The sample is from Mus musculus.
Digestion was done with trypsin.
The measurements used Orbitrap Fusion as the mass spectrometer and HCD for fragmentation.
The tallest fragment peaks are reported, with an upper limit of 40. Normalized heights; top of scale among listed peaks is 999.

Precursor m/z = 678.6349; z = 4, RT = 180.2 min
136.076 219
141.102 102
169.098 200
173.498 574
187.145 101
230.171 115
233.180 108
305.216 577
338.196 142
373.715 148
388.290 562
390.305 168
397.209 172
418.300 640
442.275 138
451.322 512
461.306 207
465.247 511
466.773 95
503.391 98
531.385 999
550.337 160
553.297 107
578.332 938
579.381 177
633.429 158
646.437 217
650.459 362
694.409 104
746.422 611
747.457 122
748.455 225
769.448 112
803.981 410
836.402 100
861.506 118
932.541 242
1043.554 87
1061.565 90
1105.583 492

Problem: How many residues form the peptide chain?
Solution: Its length is 16 residues.

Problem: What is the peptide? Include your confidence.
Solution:
- [+304.2071]-C[+57.0215]IPALDSLK[+304.2071]PANEDQK[+304.2071], probability 0.99

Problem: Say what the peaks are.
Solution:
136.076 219 ?
141.102 102 ?
169.098 200 ?
173.498 574 ?
187.145 101 ?
230.171 115 ?
233.180 108 ?
305.216 577 intact tag
338.196 142 ?
373.715 148 ?
388.290 562 ?
390.305 168 ?
397.209 172 int(PALD)
418.300 640 ?
442.275 138 ?
451.322 512 y1+
461.306 207 ?
465.247 511 b1+
466.773 95 ?
503.391 98 ?
531.385 999 ?
550.337 160 a2+
553.297 107 y7++
578.332 938 b2+
579.381 177 y2+
633.429 158 int(SLK[+304.2071])
646.437 217 ?
650.459 362 ?
694.409 104 y3+
746.422 611 b4+
747.457 122 ?
748.455 225 int(DSLK[+304.2071])
769.448 112 y8++
803.981 410 b9++
836.402 100 ?
861.506 118 ?
932.541 242 ?
1043.554 87 b7-H2O+
1061.565 90 b7+
1105.583 492 y7+

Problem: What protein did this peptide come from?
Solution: 60 kDa heat shock protein, mitochondrial (Hspd1, P63038), residues 447 to 462.